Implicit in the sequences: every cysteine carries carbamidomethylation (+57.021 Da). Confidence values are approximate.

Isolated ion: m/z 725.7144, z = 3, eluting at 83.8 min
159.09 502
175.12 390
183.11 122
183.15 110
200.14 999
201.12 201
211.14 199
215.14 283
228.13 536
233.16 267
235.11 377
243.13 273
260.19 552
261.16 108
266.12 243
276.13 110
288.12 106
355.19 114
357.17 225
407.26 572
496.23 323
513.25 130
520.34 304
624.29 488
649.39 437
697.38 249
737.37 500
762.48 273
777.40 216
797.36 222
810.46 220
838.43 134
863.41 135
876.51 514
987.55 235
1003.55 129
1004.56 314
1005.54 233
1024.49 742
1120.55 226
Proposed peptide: NIMHQITADFQNLEIFLK - confident
Bonds covered: 13 of 17 | Protein match: ATP synthase subunit delta, chloroplastic (atpD, A0T0F0) | Location: 26-43 | Protein's organism: Phaeodactylum tricornutum | Order not fixed by the main ion series: N1-I2, M3-H4, A8-D9, L17-K18
Identified fragments:
m/z 260.19: y2
m/z 407.26: y3
m/z 520.34: y4
m/z 649.39: y5
m/z 762.48: y6
m/z 876.51: y7
m/z 1004.56: y8
m/z 228.13: b2
m/z 496.23: b4
m/z 624.29: b5
m/z 737.37: b6
m/z 838.43: b7
m/z 1024.49: b9
m/z 987.55: y8-NH3
m/z 200.14: a2
m/z 215.14: int IT
m/z 233.16: int IF-CO
m/z 243.13: int LE
m/z 261.16: int IF
m/z 266.12: int HQ
m/z 276.13: int FQ
m/z 288.12: int TAD
m/z 357.17: int NLE

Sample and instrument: In terms of species, the sample is from Phaeodactylum tricornutum. Sample details: material: cells. Digestion of the proteins employed trypsin. Acquisition instrument: Q Exactive Plus.